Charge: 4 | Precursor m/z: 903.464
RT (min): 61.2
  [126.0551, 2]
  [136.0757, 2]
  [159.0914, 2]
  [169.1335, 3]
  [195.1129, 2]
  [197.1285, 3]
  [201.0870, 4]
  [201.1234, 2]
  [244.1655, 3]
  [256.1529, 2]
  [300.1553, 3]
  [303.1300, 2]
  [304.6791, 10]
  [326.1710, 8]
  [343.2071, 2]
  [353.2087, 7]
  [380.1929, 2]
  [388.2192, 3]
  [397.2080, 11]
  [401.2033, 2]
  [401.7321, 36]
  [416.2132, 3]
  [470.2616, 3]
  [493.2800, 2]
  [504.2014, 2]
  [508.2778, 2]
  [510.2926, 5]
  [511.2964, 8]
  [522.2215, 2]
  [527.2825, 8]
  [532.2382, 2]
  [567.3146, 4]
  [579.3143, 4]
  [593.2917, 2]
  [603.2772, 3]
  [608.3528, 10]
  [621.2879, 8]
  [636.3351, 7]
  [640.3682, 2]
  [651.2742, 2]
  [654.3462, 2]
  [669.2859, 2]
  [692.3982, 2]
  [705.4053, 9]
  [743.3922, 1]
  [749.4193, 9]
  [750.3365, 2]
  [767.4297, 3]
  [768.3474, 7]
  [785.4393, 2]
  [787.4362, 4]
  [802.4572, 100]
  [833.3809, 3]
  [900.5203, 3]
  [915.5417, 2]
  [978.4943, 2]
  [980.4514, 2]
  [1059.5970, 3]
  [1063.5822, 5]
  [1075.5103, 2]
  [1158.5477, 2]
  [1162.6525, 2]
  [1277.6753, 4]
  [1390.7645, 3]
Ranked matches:
1. AEVTGYFPLGTWYDLQ[Deamidated]TVPVEALGSLPPPPAAPR | moderate
2. AEVTGYFPLGTWYDLQTVPVEALGSLPPPPAAPR via the M+1 peak | very low
Protein match: Lysosomal alpha-glucosidase (GAA, P10253)
Location: 761-794
Organism: Homo sapiens
Neutral mass: 3609.827 Da
Peak identities under the best match:
  [126.0551, 2] (n/a)
  [136.0757, 2] (imm(Y))
  [159.0914, 2] (imm(W))
  [169.1335, 3] (VP-CO internal)
  [195.1129, 2] (PP internal)
  [197.1285, 3] (VP internal)
  [201.0870, 4] (b2)
  [201.1234, 2] (VT internal)
  [244.1655, 3] (n/a)
  [256.1529, 2] (y5^2+)
  [300.1553, 3] (b3)
  [303.1300, 2] (n/a)
  [304.6791, 10] (y6^2+)
  [326.1710, 8] (PVE internal)
  [343.2071, 2] (y3)
  [353.2087, 7] (y7^2+)
  [380.1929, 2] (n/a)
  [388.2192, 3] (n/a)
  [397.2080, 11] (PVEA internal)
  [401.2033, 2] (b4)
  [401.7321, 36] (y8^2+)
  [416.2132, 3] (n/a)
  [470.2616, 3] (n/a)
  [493.2800, 2] (y10-NH3^2+)
  [504.2014, 2] (n/a)
  [508.2778, 2] (n/a)
  [510.2926, 5] (PVEAL internal)
  [511.2964, 8] (y5)
  [522.2215, 2] (n/a)
  [527.2825, 8] (n/a)
  [532.2382, 2] (n/a)
  [567.3146, 4] (PVEALG internal)
  [579.3143, 4] (n/a)
  [593.2917, 2] (a6)
  [603.2772, 3] (b6-H2O)
  [608.3528, 10] (y6)
  [621.2879, 8] (b6)
  [636.3351, 7] (n/a)
  [640.3682, 2] (n/a)
  [651.2742, 2] (n/a)
  [654.3462, 2] (n/a)
  [669.2859, 2] (n/a)
  [692.3982, 2] (n/a)
  [705.4053, 9] (y7)
  [743.3922, 1] (n/a)
  [749.4193, 9] (n/a)
  [750.3365, 2] (n/a)
  [767.4297, 3] (n/a)
  [768.3474, 7] (n/a)
  [785.4393, 2] (n/a)
  [787.4362, 4] (n/a)
  [802.4572, 100] (y8)
  [833.3809, 3] (n/a)
  [900.5203, 3] (n/a)
  [915.5417, 2] (y9)
  [978.4943, 2] (b9)
  [980.4514, 2] (n/a)
  [1059.5970, 3] (y11)
  [1063.5822, 5] (y21^2+)
  [1075.5103, 2] (n/a)
  [1158.5477, 2] (n/a)
  [1162.6525, 2] (n/a)
  [1277.6753, 4] (n/a)
  [1390.7645, 3] (n/a)

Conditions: Species of origin: Homo sapiens. Proteolytic enzyme: trypsin. Fragmentation type: HCD.